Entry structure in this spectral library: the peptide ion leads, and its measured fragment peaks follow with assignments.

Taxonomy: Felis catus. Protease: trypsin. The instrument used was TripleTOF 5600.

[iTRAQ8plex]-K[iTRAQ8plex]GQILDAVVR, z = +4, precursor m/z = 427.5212
m/z:110.073 int:46
m/z:136.076 int:29
m/z:139.088 int:21
m/z:141.096 int:29
m/z:143.109 int:41
m/z:145.100 int:14
m/z:145.112 int:25
m/z:147.112 int:23
m/z:158.079 int:14
m/z:159.078 int:14
m/z:159.100 int:23
m/z:161.106 int:21
m/z:162.094 int:20
m/z:163.108 int:23
m/z:175.122 int:65 ion:y1
m/z:183.152 int:23
m/z:187.076 int:23
m/z:188.141 int:21
m/z:201.183 int:62
m/z:203.187 int:39
m/z:205.191 int:44
m/z:219.195 int:40
m/z:223.205 int:25
m/z:229.117 int:19
m/z:257.160 int:29 ion:y2-NH3
m/z:272.175 int:21
m/z:286.147 int:25
m/z:304.221 int:21
m/z:305.205 int:30
m/z:305.213 int:73 ion:intact tag
m/z:305.223 int:25
m/z:315.177 int:23
m/z:323.228 int:17
m/z:362.240 int:12
m/z:368.759 int:12
m/z:373.255 int:17 ion:y3
m/z:388.288 int:16
m/z:397.768 int:33 ion:b2²⁺
m/z:418.299 int:21
m/z:436.255 int:15
m/z:440.280 int:13
m/z:442.271 int:13
m/z:444.291 int:70 ion:y4
m/z:444.311 int:38
m/z:447.803 int:48
m/z:451.308 int:21
m/z:461.293 int:21
m/z:461.821 int:17
m/z:547.377 int:23
m/z:548.358 int:16
m/z:559.289 int:19
m/z:559.314 int:92 ion:y5
m/z:559.328 int:100
m/z:559.363 int:15
m/z:561.312 int:13
m/z:618.368 int:14
m/z:672.396 int:56 ion:y6
m/z:672.438 int:27
m/z:673.410 int:14
m/z:737.509 int:75 ion:b1
m/z:776.477 int:12
m/z:811.556 int:23
m/z:865.558 int:13
m/z:922.596 int:87 ion:b3
Reliability: confident

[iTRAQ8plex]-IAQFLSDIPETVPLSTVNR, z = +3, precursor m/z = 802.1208
m/z:175.115 int:5
m/z:183.148 int:8 ion:int IP-CO
m/z:199.109 int:12 ion:int PE-CO
m/z:201.124 int:6 ion:int LS
m/z:211.146 int:8 ion:int IP
m/z:227.103 int:24 ion:int PE
m/z:233.164 int:5
m/z:272.134 int:7 ion:y2-NH3
m/z:284.128 int:5
m/z:298.177 int:9 ion:int TVP
m/z:305.203 int:5
m/z:305.214 int:7 ion:intact tag
m/z:310.139 int:37 ion:int PET-H2O
m/z:328.149 int:22 ion:int PET
m/z:381.211 int:9
m/z:390.308 int:5 ion:a1
m/z:399.221 int:5 ion:int PLST
m/z:399.245 int:5
m/z:409.215 int:6
m/z:418.296 int:48 ion:b1
m/z:480.288 int:5
m/z:489.334 int:27 ion:b2
m/z:506.356 int:5
m/z:576.299 int:8
m/z:576.319 int:7 ion:y5
m/z:589.403 int:6 ion:a3
m/z:616.394 int:5
m/z:617.365 int:6
m/z:617.386 int:36 ion:b3
m/z:617.412 int:15
m/z:689.389 int:9 ion:y6
m/z:736.459 int:8
m/z:736.484 int:6
m/z:764.452 int:40 ion:b4
m/z:764.481 int:11
m/z:768.430 int:13 ion:y7-H2O
m/z:769.394 int:5
m/z:769.423 int:5 ion:y7-NH3
m/z:786.408 int:11
m/z:786.422 int:36
m/z:786.450 int:100 ion:y7
m/z:787.478 int:6
m/z:877.526 int:9
m/z:877.555 int:10 ion:b5
m/z:885.511 int:12 ion:y8
m/z:968.537 int:4 ion:y9-H2O
m/z:986.540 int:9
m/z:986.588 int:12
m/z:1061.585 int:6 ion:b7-H2O
m/z:1079.579 int:63
m/z:1079.606 int:45 ion:b7
m/z:1079.632 int:36
m/z:1079.665 int:6
m/z:1097.581 int:6 ion:y10-H2O
m/z:1115.575 int:9
m/z:1115.616 int:4 ion:y10
m/z:1192.678 int:12 ion:b8
m/z:1192.703 int:13
m/z:1193.734 int:5
m/z:1195.690 int:5
m/z:1212.632 int:48
m/z:1212.664 int:37 ion:y11
m/z:1212.700 int:22
m/z:1212.729 int:10
Reliability: confident